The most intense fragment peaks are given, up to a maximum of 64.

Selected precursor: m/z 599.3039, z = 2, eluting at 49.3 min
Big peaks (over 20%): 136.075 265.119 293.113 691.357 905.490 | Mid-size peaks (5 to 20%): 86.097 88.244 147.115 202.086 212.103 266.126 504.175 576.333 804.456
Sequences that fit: {"YETLDSTQIK": "very strong, 99%"}
Modifications: none; From protein: ATP-dependent zinc metalloprotease FtsH (ftsH, O69076); Protein positions: 611-620; Species: Streptococcus pneumoniae; Measured neutral mass: 1196.593 Da
Annotated peaks: {"147.115": "y(1)", "576.333": "y(5)", "691.357": "y(6)", "804.456": "y(7)", "905.490": "y(8)", "293.113": "b(2)", "265.119": "a(2)", "86.097": "imm(L/I)", "136.075": "imm(Y)"}

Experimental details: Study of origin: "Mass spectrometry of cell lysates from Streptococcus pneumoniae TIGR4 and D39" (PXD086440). Organisms in this study: Streptococcus pneumoniae TIGR4 and Streptococcus pneumoniae D39. Proteins were digested with trypsin. The instrument in this experiment was Q Exactive HF.